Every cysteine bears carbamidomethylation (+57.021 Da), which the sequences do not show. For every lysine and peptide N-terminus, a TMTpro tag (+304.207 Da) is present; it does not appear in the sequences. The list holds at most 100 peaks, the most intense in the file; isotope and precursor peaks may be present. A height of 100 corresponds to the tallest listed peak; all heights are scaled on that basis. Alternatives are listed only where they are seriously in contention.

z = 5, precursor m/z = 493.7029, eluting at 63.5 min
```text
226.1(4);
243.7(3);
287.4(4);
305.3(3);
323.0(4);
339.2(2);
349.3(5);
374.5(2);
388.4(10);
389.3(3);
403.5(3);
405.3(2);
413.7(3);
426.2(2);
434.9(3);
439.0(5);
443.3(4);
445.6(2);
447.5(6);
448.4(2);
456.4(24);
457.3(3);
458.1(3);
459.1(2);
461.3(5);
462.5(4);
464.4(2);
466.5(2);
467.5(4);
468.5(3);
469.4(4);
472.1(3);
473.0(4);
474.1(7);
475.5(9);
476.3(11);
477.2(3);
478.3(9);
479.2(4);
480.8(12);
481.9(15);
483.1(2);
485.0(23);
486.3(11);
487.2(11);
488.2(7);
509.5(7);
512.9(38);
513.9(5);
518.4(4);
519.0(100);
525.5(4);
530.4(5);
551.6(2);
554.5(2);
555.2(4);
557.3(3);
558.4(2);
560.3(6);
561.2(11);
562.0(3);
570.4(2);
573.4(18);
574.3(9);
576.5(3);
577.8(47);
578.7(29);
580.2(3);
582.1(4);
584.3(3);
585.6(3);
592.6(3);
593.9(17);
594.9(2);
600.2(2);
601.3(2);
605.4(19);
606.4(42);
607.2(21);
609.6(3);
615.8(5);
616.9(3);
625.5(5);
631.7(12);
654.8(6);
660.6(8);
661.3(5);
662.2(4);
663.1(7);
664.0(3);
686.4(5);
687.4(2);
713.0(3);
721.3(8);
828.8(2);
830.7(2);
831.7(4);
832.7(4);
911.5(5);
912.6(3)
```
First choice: STVKPKPQLSHSSR
Assignment confidence: firm
Mods: only the fixed ones; Calculated monoisotopic mass: 2463.4743 Da; Precursor error: +1.5 ppm; Source protein: E3 ubiquitin-protein ligase RBBP6 (RBBP6, Q7Z6E9); Residues: 1610-1623; Species: Homo sapiens; Precursor neutral mass: 2463.478 Da; Order not shown by the fragments: S1-K4, P7-Q8, S12-R14
Labelled peaks: y(3) (349.3) | y(8)++ (456.4) | y(4) (486.3) | b(4)++ (512.9) | b(5)++ (561.2) | y(5) (573.4) | b(8)+++ (593.9) | b(9)+++ (631.7) | b(10)+++ (660.6) | y(6) (686.4) | y(6) iso1 (687.4) | y(10)++ (721.3) | y(8) (911.5) | y(8) iso1 (912.6)

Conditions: Organism(s): Homo sapiens. The sample: strain: HEK293A; material: cells; extract: streptavidin pulldown of biotinylated proteins; multiplexed conditions: Galphaq(Q209L)-TurboID, Galphaq(wild type)-TurboID, TurboID-CaaX control. The protein sample was treated with trypsin for digestion. MS instrument: Orbitrap Fusion | fragmentation: CID. Fragment m/z values are accurate only to about 0.5.